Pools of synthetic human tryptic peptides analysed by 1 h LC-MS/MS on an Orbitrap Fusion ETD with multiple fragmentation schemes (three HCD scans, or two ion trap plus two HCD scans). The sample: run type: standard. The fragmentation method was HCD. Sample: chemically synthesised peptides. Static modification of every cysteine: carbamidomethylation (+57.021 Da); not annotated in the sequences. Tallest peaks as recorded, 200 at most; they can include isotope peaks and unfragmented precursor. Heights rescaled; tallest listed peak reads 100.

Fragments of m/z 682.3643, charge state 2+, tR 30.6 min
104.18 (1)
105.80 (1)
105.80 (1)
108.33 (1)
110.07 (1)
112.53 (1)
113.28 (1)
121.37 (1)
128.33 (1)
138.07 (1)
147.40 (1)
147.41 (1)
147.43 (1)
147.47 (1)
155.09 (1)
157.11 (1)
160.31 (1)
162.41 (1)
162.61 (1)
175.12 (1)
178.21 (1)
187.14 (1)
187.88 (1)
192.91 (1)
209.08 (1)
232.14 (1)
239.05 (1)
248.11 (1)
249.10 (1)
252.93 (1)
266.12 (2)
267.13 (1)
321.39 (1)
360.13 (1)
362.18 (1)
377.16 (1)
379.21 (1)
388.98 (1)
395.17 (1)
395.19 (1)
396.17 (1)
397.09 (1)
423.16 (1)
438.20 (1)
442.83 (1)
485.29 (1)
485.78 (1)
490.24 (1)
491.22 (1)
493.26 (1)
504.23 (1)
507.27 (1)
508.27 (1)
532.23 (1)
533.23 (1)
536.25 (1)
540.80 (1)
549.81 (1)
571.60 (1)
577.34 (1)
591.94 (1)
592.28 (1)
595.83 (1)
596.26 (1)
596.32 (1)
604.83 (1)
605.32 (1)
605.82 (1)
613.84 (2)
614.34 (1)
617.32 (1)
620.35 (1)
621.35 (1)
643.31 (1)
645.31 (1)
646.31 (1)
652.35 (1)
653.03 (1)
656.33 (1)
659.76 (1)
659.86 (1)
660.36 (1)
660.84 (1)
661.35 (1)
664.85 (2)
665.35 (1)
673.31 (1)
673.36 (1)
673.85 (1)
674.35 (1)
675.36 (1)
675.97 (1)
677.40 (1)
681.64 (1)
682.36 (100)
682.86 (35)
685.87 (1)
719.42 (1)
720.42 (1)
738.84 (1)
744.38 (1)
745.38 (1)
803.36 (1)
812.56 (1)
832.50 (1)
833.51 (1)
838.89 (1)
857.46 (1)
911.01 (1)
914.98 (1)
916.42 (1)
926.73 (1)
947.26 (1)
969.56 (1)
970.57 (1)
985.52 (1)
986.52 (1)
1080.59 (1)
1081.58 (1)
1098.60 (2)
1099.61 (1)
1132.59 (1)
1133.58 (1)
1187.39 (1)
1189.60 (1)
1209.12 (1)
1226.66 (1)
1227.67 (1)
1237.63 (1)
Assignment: HQEHLVLQFGR
Confidence in the match: 0.99
Precursor error: -1.2 ppm; Matched intensity: 97%; Order not shown by the fragments: none
Marked peaks:
* 110.07 = Imm-H
* 157.11 = y1-H2O
* 175.12 = y1
* 232.14 = y2
* 248.11 = b2-H2O
* 249.10 = b2-NH3
* 266.12 = b2
* 267.13 = b2 M+1
* 362.18 = y3-NH3
* 377.16 = b3-H2O
* 379.21 = y3
* 395.17 = b3
* 396.17 = b3 M+1
* 485.29 = y8++
* 485.78 = y8++ M+1
* 490.24 = y4-NH3
* 493.26 = b8++
* 504.23 = a4
* 507.27 = y4
* 508.27 = y4 M+1
* 532.23 = b4
* 533.23 = b4 M+1
* 540.80 = y9-H2O++
* 549.81 = y9++
* 604.83 = y10-H2O++
* 605.32 = y10-NH3++
* 605.82 = y10-NH3++ M+1
* 613.84 = y10++
* 614.34 = y10++ M+1
* 617.32 = a5
* 620.35 = y5
* 621.35 = y5 M+1
* 645.31 = b5
* 646.31 = b5 M+1
* 673.36 = precursor-H2O++
* 673.85 = precursor-NH3++
* 674.35 = precursor-NH3++ M+1
* 682.36 = precursor++
* 682.86 = precursor++ M+1
* 719.42 = y6
* 720.42 = y6 M+1
* 744.38 = b6
* 745.38 = b6 M+1
* 832.50 = y7
* 833.51 = y7 M+1
* 857.46 = b7
* 969.56 = y8
* 970.57 = y8 M+1
* 985.52 = b8
* 986.52 = b8 M+1
* 1080.59 = y9-H2O
* 1081.58 = y9-NH3
* 1098.60 = y9
* 1099.61 = y9 M+1
* 1132.59 = b9
* 1189.60 = b10
* 1226.66 = y10
* 1227.67 = y10 M+1